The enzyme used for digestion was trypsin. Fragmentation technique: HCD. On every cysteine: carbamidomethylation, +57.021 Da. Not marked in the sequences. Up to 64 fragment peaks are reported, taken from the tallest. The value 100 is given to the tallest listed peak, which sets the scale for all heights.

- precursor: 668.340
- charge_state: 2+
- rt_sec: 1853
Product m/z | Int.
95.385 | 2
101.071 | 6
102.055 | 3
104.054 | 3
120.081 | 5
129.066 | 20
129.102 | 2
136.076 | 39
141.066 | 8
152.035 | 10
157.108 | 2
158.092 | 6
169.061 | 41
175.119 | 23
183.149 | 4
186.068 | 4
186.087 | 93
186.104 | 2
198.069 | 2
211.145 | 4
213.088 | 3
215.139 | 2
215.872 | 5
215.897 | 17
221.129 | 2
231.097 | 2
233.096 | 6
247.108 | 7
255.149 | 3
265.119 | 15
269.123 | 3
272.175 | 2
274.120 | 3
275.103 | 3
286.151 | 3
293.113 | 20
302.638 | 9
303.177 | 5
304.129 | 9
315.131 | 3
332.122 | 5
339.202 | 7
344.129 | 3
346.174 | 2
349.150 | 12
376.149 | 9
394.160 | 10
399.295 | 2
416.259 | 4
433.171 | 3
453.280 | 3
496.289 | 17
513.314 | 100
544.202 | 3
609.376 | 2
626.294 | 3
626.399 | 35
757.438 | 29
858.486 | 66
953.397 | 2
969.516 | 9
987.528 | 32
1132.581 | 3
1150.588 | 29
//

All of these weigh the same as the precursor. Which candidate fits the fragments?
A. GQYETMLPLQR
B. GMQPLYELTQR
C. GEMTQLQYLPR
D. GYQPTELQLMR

A, i.e. GQYETMLPLQR.

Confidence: high, 99%
Explained peaks: 175.119 y1 | 303.177 y2 | 416.259 y3 | 513.314 y4 | 626.399 y5 | 757.438 y6 | 858.486 y7 | 987.528 y8 | 1150.588 y9 | 186.087 b2 | 349.150 b3 | 157.108 y1-H2O | 286.151 y2-NH3 | 496.289 y4-NH3 | 609.376 y5-NH3 | 969.516 y8-H2O | 1132.581 y9-H2O | 169.061 b2-NH3 | 332.122 b3-NH3 | 158.092 a2 | 183.149 internal LP-CO | 211.145 internal LP | 213.088 internal ET-H2O | 231.097 internal ET | 233.096 internal TM | 265.119 internal YE-CO | 275.103 internal YE-H2O | 293.113 internal YE | 339.202 internal PLQ | 376.149 internal YET-H2O | 394.160 internal YET | 101.071 immonium Q | 102.055 immonium E | 104.054 immonium M | 136.076 immonium Y